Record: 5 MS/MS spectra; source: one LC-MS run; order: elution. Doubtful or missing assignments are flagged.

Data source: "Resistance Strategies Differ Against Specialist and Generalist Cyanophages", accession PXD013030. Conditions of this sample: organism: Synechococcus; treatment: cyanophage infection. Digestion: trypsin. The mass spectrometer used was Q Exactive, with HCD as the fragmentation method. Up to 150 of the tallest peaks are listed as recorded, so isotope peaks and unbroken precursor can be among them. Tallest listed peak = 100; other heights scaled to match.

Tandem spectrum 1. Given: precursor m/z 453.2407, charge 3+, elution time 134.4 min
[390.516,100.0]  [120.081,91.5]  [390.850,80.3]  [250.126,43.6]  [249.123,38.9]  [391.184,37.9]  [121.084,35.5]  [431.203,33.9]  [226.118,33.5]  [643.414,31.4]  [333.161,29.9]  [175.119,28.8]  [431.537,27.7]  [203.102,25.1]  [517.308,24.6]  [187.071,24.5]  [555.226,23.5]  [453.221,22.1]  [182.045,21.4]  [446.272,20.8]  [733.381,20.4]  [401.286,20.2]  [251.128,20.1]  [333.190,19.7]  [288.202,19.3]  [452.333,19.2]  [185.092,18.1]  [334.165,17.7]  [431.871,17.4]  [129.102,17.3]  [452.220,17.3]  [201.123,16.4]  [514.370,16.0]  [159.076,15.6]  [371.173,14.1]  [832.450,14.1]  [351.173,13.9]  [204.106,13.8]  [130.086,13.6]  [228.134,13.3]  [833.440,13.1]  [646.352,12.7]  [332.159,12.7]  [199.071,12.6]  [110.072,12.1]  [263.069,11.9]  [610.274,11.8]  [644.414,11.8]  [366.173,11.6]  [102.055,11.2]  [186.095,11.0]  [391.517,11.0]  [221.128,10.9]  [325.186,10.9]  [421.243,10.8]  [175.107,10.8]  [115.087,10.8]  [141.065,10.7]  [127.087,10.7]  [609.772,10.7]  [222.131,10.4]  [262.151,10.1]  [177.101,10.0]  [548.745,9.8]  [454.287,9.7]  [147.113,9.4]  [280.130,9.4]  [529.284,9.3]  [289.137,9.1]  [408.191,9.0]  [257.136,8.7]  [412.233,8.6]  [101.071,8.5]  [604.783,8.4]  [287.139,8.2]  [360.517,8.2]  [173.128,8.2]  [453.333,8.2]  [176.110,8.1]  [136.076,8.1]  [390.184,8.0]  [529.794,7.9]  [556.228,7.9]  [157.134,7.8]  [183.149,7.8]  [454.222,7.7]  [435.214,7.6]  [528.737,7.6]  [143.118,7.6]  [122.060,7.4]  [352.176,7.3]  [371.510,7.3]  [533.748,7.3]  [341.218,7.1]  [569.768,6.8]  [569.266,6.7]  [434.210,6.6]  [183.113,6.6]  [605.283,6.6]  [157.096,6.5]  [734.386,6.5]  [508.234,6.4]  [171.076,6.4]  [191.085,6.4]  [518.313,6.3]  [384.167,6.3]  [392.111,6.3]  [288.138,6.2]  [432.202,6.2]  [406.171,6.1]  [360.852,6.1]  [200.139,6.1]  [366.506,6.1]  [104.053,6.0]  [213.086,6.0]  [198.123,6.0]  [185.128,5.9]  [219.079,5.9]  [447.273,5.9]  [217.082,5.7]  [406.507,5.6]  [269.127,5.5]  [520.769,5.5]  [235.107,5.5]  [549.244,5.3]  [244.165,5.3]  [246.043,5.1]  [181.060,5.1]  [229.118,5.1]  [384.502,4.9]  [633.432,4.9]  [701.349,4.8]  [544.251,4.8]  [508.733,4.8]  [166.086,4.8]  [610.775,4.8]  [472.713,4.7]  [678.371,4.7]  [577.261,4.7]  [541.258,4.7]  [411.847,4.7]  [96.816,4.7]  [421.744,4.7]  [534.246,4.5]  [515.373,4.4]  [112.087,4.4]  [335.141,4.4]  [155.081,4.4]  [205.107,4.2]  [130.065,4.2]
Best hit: GELPQVSEALASR selected as M+1
Probability correct: 99%
Modifications: none
Formula: C57H97N17O21
Theoretical neutral mass: 1355.7045 Da
Matched intensity: 13%
Cleavages seen: 10 of 12
Marked peaks:
* 101.07 = imm. Q
* 102.06 = imm. E
* 112.09 = imm. R-NH3
* 159.08 = a2
* 175.12 = y1
* 187.07 = b2
* 262.15 = y2
* 333.19 = y3
* 446.27 = y4
* 447.27 = y4 isotope
* 508.23 = b5-NH3
* 517.31 = y5
* 518.31 = y5 isotope
* 520.77 = y10-NH3^2
* 529.28 = y10^2
* 646.35 = y6
* 733.38 = y7
* 734.39 = y7 isotope
* 832.45 = y8

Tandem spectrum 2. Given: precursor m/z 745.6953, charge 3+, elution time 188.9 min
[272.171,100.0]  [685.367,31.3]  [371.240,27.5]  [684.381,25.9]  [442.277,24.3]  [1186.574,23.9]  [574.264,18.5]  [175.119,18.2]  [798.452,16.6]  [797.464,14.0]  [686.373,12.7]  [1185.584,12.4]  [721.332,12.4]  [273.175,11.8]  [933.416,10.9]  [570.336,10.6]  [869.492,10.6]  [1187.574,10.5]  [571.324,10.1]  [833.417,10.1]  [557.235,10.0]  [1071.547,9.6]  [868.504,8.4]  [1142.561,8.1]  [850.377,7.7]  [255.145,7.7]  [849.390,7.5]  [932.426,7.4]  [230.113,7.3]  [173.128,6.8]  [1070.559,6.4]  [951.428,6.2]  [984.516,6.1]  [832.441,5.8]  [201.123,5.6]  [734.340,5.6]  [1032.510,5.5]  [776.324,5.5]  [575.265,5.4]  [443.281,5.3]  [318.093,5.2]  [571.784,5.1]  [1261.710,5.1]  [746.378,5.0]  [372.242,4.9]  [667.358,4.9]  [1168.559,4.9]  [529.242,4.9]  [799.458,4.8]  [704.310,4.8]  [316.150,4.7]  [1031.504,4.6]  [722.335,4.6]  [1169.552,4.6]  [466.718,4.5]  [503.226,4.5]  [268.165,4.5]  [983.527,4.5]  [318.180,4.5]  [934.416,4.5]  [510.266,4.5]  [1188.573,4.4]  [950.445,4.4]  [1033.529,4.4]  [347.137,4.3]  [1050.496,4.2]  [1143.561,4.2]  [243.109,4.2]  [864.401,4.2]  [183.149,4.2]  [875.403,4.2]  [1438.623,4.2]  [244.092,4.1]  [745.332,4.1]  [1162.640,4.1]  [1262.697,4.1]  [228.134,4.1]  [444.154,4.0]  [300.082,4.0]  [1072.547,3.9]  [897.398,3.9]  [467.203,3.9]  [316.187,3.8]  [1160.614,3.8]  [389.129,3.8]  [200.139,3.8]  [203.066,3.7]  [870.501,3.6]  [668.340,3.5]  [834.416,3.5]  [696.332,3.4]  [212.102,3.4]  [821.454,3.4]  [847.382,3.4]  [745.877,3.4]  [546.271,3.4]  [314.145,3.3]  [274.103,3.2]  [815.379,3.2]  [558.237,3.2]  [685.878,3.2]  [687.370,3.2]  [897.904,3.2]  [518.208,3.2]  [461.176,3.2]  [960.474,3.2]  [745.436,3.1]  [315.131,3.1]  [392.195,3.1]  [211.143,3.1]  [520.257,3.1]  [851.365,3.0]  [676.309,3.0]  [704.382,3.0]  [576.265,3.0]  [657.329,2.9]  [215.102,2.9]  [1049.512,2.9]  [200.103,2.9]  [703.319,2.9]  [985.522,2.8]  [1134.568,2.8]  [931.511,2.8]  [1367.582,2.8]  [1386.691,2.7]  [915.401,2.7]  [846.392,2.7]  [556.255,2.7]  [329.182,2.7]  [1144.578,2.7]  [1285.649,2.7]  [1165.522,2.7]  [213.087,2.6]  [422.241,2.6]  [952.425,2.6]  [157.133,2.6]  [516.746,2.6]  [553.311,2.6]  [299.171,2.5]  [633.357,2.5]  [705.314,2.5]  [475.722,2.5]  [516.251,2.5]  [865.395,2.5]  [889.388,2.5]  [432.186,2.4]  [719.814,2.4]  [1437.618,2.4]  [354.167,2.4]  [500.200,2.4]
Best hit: AAGM(+15.99)NLFQ(+0.98)TVDSDALNQAVPR
Probability correct: 45%
Close rivals: AAGM(+15.99)NLFQTVDSDALN(+0.98)QAVPR (20%); AAGM(+15.99)NLFQTVDSDALNQ(+0.98)AVPR (5%); something else (30%)
Marked peaks for the leading candidate:
* 173.13 = int TV-CO
* 175.12 = y1
* 200.10 = b3
* 200.14 = int NL-CO
* 201.12 = int TV
* 203.07 = int DS
* 215.10 = int VD
* 228.13 = int NL
* 243.11 = int NQ
* 255.15 = y2-NH3
* 268.17 = int AVP
* 272.17 = y2
* 273.18 = y2 isotope
* 274.10 = int SDA
* 299.17 = int ALN
* 300.08 = int DSD-H2O
* 314.15 = int NQA
* 316.15 = int TVD
* 318.09 = int DSD
* 347.14 = b4
* 371.24 = y3
* 372.24 = y3 isotope
* 389.13 = int DSDA
* 442.28 = y4
* 443.28 = y4 isotope
* 444.15 = b5-NH3
* 461.18 = b5
* 510.27 = b6-CH4SO
* 546.27 = a6
* 553.31 = y5-NH3
* 556.26 = b6-H2O
* 557.24 = b6-NH3
* 558.24 = b6-NH3 isotope
* 570.34 = y5
* 574.26 = b6
* 575.27 = b6 isotope
* 576.27 = b6 2nd isotope
* 667.36 = y6-NH3
* 684.38 = y6
* 703.32 = b7-H2O
* 704.31 = b7-NH3
* 705.31 = b7-NH3 isotope
* 721.33 = b7
* 722.34 = b7 isotope
* 797.46 = y7
* 850.38 = b8
* 868.50 = y8
* 933.42 = b9-H2O
* 934.42 = b9-H2O isotope
* 951.43 = b9
* 952.43 = b9 isotope
* 983.53 = y9
* 1050.50 = b10
* 1070.56 = y10
* 1165.52 = b11
* 1168.56 = y11-NH3
* 1185.58 = y11
* 1367.58 = b13
* 1438.62 = b14

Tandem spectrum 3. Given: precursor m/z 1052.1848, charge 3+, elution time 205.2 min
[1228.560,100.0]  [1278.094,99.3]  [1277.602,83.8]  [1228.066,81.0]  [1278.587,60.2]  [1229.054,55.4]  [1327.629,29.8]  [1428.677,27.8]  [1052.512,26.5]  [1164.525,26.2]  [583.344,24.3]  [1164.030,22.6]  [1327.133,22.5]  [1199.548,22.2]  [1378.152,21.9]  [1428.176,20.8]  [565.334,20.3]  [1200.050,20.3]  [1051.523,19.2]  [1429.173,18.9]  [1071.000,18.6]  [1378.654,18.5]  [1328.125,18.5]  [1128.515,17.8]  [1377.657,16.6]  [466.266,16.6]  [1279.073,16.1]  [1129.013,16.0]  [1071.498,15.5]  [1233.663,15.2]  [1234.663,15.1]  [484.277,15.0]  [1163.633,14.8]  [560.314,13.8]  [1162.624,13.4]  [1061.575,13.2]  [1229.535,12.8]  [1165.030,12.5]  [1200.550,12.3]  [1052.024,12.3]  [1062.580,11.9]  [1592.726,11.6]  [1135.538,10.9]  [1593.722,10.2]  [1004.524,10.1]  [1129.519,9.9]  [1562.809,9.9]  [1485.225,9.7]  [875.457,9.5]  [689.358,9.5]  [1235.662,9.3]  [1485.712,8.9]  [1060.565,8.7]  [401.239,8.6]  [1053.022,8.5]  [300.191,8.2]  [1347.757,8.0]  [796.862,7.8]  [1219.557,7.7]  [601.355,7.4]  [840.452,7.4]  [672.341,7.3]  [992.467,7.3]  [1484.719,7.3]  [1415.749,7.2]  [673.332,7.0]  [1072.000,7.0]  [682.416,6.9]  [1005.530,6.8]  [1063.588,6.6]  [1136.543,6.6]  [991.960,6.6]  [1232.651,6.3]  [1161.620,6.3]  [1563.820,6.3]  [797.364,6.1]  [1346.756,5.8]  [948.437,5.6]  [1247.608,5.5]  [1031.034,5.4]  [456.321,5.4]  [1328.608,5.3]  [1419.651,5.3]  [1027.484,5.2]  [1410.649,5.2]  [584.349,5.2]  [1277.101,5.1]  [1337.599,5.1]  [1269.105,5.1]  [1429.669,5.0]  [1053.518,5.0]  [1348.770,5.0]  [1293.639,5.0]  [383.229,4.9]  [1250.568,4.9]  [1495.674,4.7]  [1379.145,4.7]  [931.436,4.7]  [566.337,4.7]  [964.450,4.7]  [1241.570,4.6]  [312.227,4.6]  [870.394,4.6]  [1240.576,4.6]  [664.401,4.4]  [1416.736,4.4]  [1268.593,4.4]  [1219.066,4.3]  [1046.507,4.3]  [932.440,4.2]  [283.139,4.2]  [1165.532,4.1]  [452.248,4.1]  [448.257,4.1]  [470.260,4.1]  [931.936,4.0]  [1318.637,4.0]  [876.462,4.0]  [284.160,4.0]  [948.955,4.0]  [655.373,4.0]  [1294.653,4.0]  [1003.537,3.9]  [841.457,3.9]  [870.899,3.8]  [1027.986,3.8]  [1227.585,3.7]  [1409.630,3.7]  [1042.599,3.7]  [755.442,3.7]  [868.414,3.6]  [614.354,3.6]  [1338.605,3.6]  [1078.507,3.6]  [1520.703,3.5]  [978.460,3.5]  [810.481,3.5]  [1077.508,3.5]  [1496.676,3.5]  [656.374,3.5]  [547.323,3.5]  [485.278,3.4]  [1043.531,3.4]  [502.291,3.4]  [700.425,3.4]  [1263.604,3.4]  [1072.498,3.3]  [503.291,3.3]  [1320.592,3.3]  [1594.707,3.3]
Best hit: SVITTVVGAADSASRFPSASDMESVQ(+0.98)GSIQR
Probability correct: 95%
Modifications: deamidation on Q26
Formula: C131H216N38O50S
Theoretical neutral mass: 3153.5248 Da
Matched intensity: 70%
Cleavages seen: 22 of 30
Marked peaks:
* 300.19 = b3
* 383.23 = b4-H2O
* 401.24 = b4
* 484.28 = b5-H2O
* 485.28 = b5-H2O isotope
* 502.29 = b5
* 560.31 = y5
* 583.34 = b6-H2O
* 584.35 = b6-H2O isotope
* 601.36 = b6
* 682.42 = b7-H2O
* 689.36 = y6
* 700.43 = b7
* 796.86 = y15^2
* 797.36 = y15^2 isotope
* 810.48 = b9-H2O
* 870.39 = y16^2
* 870.90 = y16^2 isotope
* 875.46 = y8
* 876.46 = y8 isotope
* 948.44 = y17^2
* 991.96 = y18^2
* 992.47 = y18^2 isotope
* 1027.48 = y19^2
* 1027.99 = y19^2 isotope
* 1046.51 = precursor-NH3^3
* 1071.00 = y20^2
* 1071.50 = y20^2 isotope
* 1072.00 = y20^2 2nd isotope
* 1072.50 = y20^2 3rd isotope
* 1128.52 = y21^2
* 1129.01 = y21^2 isotope
* 1129.52 = y21^2 2nd isotope
* 1135.54 = y10
* 1136.54 = y10 isotope
* 1164.03 = y22^2
* 1164.53 = y22^2 isotope
* 1165.03 = y22^2 2nd isotope
* 1165.53 = y22^2 3rd isotope
* 1199.55 = y23^2
* 1200.05 = y23^2 isotope
* 1200.55 = y23^2 2nd isotope
* 1219.07 = y24-H2O^2
* 1219.56 = y24-NH3^2
* 1228.07 = y24^2
* 1228.56 = y24^2 isotope
* 1229.05 = y24^2 2nd isotope
* 1250.57 = y11
* 1268.59 = y25-H2O^2
* 1269.11 = y25-H2O^2 isotope
* 1277.60 = y25^2
* 1278.09 = y25^2 isotope
* 1278.59 = y25^2 2nd isotope
* 1327.13 = y26^2
* 1327.63 = y26^2 isotope
* 1328.13 = y26^2 2nd isotope
* 1337.60 = y12
* 1338.61 = y12 isotope
* 1377.66 = y27^2
* 1378.15 = y27^2 isotope
* 1378.65 = y27^2 2nd isotope
* 1379.15 = y27^2 3rd isotope
* 1415.75 = b15
* 1419.65 = y28-NH3^2
* 1428.18 = y28^2
* 1428.68 = y28^2 isotope
* 1429.17 = y28^2 2nd isotope
* 1429.67 = y28^2 3rd isotope
* 1484.72 = y29^2
* 1485.23 = y29^2 isotope
* 1495.67 = y14
* 1496.68 = y14 isotope
* 1562.81 = b16
* 1563.82 = b16 isotope
* 1592.73 = y15
* 1593.72 = y15 isotope

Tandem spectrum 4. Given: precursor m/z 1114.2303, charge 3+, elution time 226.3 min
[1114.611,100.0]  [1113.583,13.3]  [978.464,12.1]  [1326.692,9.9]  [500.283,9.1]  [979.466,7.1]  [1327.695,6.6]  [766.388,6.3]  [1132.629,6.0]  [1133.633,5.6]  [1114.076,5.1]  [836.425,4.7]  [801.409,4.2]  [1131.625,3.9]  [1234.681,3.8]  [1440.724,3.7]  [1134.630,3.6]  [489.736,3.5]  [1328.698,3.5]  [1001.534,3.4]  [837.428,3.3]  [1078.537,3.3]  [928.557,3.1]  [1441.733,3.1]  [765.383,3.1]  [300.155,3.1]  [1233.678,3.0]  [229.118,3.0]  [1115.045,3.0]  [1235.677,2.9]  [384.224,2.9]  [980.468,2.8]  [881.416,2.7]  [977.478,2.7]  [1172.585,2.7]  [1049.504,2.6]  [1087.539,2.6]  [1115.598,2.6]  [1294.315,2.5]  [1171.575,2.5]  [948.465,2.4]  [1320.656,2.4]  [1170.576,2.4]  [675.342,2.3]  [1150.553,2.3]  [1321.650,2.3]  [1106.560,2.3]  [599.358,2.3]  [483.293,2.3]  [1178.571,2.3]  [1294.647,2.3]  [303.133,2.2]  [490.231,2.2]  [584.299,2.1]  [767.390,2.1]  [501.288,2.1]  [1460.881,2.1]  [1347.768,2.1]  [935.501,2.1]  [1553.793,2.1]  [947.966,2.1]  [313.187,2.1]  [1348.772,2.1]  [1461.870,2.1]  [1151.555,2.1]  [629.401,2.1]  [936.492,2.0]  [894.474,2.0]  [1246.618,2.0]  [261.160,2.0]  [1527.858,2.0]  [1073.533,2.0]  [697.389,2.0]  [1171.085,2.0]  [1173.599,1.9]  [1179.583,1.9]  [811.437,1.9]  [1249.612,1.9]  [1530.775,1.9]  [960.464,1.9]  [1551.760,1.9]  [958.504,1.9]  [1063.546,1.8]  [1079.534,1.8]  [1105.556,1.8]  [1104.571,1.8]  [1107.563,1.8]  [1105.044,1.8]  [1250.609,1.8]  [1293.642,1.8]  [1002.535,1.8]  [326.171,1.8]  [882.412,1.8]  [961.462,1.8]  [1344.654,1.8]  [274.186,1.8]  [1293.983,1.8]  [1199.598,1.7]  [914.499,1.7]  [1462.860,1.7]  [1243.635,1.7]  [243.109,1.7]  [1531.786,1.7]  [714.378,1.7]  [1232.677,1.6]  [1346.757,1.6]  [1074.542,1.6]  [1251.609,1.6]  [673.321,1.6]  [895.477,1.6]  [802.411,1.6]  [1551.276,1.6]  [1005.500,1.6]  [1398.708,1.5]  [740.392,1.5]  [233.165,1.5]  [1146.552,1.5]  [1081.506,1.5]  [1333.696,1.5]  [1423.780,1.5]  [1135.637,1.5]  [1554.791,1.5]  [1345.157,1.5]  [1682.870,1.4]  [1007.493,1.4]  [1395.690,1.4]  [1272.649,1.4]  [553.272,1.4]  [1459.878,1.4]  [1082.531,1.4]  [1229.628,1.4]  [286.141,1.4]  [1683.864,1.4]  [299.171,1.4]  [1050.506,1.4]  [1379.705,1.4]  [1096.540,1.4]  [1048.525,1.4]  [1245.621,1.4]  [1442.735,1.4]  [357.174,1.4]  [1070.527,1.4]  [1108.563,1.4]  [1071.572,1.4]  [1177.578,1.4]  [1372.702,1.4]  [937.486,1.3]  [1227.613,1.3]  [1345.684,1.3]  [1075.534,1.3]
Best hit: ALQAVQEAFDVADAQVELNPDLSISDVPEVR selected as M+2
Probability correct: 95%
Modifications: none
Formula: C145H232N38O52
Theoretical neutral mass: 3337.6678 Da
Matched intensity: 20%
Cleavages seen: 21 of 30
Marked peaks:
* 274.19 = y2
* 286.14 = int DVA
* 299.17 = int QAV
* 313.19 = b3
* 326.17 = int PDL
* 357.17 = int VQE
* 384.22 = b4
* 483.29 = b5
* 500.28 = y4
* 501.29 = y4 isotope
* 599.36 = y5
* 714.38 = y6
* 740.39 = b7
* 801.41 = y7
* 802.41 = y7 isotope
* 811.44 = b8
* 914.50 = y8
* 958.50 = b9
* 1001.53 = y9
* 1002.54 = y9 isotope
* 1048.53 = y19^2
* 1073.53 = b10
* 1074.54 = b10 isotope
* 1172.59 = b11
* 1229.63 = y11
* 1243.64 = b12
* 1326.69 = y12
* 1327.70 = y12 isotope
* 1328.70 = y12 2nd isotope
* 1440.72 = y13
* 1441.73 = y13 isotope
* 1442.74 = y13 2nd isotope
* 1553.79 = y14
* 1554.79 = y14 isotope
* 1682.87 = y15
* 1683.86 = y15 isotope

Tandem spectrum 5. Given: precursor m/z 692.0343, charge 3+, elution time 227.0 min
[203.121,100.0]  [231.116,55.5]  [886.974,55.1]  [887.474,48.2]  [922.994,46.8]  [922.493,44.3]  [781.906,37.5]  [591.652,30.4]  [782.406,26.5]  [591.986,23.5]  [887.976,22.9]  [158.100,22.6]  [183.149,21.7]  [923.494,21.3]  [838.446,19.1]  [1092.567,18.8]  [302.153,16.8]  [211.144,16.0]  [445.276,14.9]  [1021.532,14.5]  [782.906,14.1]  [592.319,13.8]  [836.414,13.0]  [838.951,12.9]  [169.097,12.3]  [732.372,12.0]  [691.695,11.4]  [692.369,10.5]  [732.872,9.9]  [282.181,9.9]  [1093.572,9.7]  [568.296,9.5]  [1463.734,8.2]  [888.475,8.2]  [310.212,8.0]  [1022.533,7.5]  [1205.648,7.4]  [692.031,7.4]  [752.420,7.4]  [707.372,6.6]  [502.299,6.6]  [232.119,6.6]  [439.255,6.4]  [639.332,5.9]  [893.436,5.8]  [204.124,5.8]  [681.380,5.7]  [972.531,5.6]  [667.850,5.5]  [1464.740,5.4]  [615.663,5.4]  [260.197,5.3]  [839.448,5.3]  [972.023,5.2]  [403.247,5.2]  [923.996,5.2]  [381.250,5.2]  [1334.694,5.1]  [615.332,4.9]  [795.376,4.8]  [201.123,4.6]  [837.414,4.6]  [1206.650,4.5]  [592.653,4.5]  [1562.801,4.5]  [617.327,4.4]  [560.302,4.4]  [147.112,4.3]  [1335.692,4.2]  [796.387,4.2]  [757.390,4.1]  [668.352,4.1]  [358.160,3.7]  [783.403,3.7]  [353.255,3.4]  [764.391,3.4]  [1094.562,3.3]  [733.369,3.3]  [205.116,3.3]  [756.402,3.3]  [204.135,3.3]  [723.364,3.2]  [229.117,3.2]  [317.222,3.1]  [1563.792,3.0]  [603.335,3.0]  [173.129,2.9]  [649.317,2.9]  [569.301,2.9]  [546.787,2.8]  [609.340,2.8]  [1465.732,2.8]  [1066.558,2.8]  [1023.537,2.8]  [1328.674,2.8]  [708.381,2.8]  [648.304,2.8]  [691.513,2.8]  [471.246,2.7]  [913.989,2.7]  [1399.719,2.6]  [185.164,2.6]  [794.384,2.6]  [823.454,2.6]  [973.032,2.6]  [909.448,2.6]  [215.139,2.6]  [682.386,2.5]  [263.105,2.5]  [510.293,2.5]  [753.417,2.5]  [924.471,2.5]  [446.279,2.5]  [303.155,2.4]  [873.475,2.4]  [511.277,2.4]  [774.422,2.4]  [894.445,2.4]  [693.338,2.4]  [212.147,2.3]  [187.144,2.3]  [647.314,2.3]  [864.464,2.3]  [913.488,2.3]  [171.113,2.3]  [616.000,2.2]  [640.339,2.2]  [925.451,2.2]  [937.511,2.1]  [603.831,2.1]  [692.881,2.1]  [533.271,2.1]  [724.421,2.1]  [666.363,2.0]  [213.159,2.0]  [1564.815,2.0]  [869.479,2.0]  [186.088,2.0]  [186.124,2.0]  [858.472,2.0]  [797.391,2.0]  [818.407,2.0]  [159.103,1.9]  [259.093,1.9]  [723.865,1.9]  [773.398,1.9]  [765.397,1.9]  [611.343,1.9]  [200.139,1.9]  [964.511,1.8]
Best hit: MVAPIVEEIAK(+57.02)EFDGQIK
Probability correct: 70%
Close rivals: something else (30%)
Marked peaks:
* 147.11 = y1
* 169.10 = int AP
* 171.11 = int VA
* 183.15 = int PI-CO
* 185.16 = int IV-CO
* 186.09 = int GQ
* 201.12 = int VE-CO
* 203.12 = a2
* 204.12 = a2 isotope
* 211.14 = int PI
* 212.15 = int PI isotope
* 213.16 = int IV
* 229.12 = int VE
* 231.12 = b2
* 232.12 = b2 isotope
* 259.09 = int EE
* 260.20 = y2
* 282.18 = int API
* 302.15 = b3
* 303.16 = b3 isotope
* 310.21 = int PIV
* 358.16 = int VEE
* 381.25 = int VAPI
* 439.26 = int PIVE
* 445.28 = y4
* 446.28 = y4 isotope
* 471.25 = int IVEE
* 533.27 = int AK(+57.02)EF
* 546.79 = y9^2
* 560.30 = y5
* 568.30 = int PIVEE
* 569.30 = int PIVEE isotope
* 591.65 = y15^3
* 591.99 = y15^3 isotope
* 592.32 = y15^3 2nd isotope
* 592.65 = y15^3 3rd isotope
* 603.34 = y10^2
* 615.33 = y16^3
* 615.66 = y16^3 isotope
* 616.00 = y16^3 2nd isotope
* 667.85 = y11^2
* 668.35 = y11^2 isotope
* 681.38 = int PIVEEI
* 682.39 = int PIVEEI isotope
* 692.03 = precursor^3
* 692.37 = precursor^3 isotope
* 707.37 = y6
* 708.38 = y6 isotope
* 723.36 = y12-H2O^2
* 723.87 = y12-H2O^2 isotope
* 732.37 = y12^2
* 732.87 = y12^2 isotope
* 733.37 = y12^2 2nd isotope
* 773.40 = y13-NH3^2
* 781.91 = y13^2
* 782.41 = y13^2 isotope
* 782.91 = y13^2 2nd isotope
* 783.40 = y13^2 3rd isotope
* 818.41 = y7-H2O
* 836.41 = y7
* 837.41 = y7 isotope
* 838.45 = y14^2
* 838.95 = y14^2 isotope
* 839.45 = y14^2 2nd isotope
* 886.97 = y15^2
* 887.47 = y15^2 isotope
* 887.98 = y15^2 2nd isotope
* 888.48 = y15^2 3rd isotope
* 913.49 = y16-H2O^2
* 913.99 = y16-H2O^2 isotope
* 922.49 = y16^2
* 922.99 = y16^2 isotope
* 923.49 = y16^2 2nd isotope
* 924.00 = y16^2 3rd isotope
* 972.02 = y17^2
* 972.53 = y17^2 isotope
* 973.03 = y17^2 2nd isotope
* 1021.53 = y8
* 1022.53 = y8 isotope
* 1023.54 = y8 2nd isotope
* 1092.57 = y9
* 1093.57 = y9 isotope
* 1205.65 = y10
* 1206.65 = y10 isotope
* 1334.69 = y11
* 1335.69 = y11 isotope
* 1463.73 = y12
* 1464.74 = y12 isotope
* 1465.73 = y12 2nd isotope
* 1562.80 = y13
* 1563.79 = y13 isotope